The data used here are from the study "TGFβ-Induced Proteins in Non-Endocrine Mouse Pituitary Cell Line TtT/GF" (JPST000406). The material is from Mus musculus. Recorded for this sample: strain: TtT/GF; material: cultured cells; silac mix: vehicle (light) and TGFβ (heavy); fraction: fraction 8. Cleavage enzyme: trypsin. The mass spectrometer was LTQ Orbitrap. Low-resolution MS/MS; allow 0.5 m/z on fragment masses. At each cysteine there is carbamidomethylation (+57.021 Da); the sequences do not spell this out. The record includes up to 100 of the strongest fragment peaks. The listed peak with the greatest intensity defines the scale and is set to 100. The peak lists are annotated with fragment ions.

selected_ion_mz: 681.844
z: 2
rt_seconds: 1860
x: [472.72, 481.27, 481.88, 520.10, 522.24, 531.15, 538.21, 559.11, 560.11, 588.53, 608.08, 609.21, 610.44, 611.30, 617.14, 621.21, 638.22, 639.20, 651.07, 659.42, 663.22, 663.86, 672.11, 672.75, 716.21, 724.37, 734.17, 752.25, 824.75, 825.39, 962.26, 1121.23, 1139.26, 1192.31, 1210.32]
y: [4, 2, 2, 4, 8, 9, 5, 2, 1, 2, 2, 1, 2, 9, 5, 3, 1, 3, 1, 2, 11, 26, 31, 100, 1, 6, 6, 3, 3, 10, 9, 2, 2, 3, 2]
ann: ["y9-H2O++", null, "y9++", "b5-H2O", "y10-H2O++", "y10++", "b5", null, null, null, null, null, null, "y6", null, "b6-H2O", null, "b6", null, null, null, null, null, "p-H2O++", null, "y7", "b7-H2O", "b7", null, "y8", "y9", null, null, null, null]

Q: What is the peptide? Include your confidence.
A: EGDVHTLGCGIAK[+6.0201]
Confidence: near certain, 99%
Alternative assignments: none